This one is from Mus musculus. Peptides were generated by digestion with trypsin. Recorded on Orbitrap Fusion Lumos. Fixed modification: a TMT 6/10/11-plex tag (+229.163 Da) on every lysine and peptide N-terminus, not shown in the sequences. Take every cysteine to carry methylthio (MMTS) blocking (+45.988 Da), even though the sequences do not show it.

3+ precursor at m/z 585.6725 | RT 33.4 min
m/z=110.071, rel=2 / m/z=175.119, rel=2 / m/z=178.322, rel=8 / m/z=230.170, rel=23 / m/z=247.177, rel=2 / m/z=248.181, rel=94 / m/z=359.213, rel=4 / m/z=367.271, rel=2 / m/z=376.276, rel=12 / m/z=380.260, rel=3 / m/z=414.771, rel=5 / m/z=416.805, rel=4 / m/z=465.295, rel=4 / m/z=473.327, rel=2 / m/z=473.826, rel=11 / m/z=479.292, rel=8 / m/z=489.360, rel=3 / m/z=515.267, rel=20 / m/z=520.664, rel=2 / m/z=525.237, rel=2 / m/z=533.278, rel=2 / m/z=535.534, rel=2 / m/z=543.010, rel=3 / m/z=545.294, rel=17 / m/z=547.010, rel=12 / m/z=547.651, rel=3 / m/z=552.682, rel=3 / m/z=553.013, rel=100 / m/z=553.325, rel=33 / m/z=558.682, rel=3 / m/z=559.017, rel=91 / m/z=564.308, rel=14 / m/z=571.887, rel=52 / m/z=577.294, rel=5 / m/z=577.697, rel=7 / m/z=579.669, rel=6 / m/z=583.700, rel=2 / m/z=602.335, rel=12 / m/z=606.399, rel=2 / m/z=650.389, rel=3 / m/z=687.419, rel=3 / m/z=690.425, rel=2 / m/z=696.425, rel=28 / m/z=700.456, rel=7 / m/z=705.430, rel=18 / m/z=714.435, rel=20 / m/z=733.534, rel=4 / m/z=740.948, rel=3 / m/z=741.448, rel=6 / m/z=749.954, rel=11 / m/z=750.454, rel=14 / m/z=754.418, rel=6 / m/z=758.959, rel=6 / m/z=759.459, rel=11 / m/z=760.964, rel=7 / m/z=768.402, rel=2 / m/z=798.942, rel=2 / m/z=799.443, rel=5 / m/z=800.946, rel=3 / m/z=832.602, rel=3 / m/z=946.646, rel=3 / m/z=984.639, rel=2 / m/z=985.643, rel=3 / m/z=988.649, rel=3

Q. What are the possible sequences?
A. KTAS[+79.9663]EPNLK
Confidence in the match: 0.95

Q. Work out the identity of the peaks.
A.
- 376.276: y1
- 489.360: y2
- 700.456: y4
- 380.260: b3^2
- 414.771: b4-H3PO4^2
- 479.292: b5-H3PO4^2
- 553.013: prec-H3PO4^3
- 579.669: prec-H2O^3
- 230.170: intact tag

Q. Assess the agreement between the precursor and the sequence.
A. +0.5 ppm, based on a calculated m/z of 585.6722.